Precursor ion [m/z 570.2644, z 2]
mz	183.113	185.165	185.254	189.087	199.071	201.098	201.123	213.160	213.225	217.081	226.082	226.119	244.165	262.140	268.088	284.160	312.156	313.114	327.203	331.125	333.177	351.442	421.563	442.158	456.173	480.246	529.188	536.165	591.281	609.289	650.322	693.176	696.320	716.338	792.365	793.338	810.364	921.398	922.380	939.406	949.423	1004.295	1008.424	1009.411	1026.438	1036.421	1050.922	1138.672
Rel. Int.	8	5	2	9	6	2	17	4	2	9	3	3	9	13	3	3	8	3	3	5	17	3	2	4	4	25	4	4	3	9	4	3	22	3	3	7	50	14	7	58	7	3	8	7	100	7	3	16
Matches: {"LSENSEFADK": 0.99}
Mods: none | Chemical formula: C48H74N12O20 | Precursor mass error: +0.0 ppm | Intensity explained: 79% | Observed mass: 1138.514 Da | Termini: one end was not made by the enzyme
Peak assignments:
- b2-H2O, 183.11
- int(SE-CO), 189.09
- int(SE-H2O), 199.07
- b2, 201.12
- int(SE), 217.08
- y2, 262.14
- b3-H2O, 312.16
- int(SEN-H2O), 313.11
- int(SEN), 331.13
- y3, 333.18
- y4, 480.25
- y5-H2O, 591.28
- y5, 609.29
- y6, 696.32
- y7-NH3, 793.34
- y7, 810.36
- y8-H2O, 921.40
- y8-NH3, 922.38
- y8, 939.41
- y9-H2O, 1008.42
- y9-NH3, 1009.41
- y9, 1026.44

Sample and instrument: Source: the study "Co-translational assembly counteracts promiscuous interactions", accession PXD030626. The sample was obtained from Saccharomyces cerevisiae. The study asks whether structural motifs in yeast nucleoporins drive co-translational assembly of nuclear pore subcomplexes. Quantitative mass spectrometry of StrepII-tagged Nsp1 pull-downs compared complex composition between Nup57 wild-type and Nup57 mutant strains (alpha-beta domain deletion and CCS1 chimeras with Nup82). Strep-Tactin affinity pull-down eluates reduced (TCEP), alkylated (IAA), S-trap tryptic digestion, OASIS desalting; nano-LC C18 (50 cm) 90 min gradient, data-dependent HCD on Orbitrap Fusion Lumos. Sample conditions: material: affinity pull-down eluate. Digestion protease: trypsin. The experiment used Orbitrap Fusion Lumos as its mass spectrometer. Where isotope peaks gave a fragment's charge, it was converted to its singly charged m/z.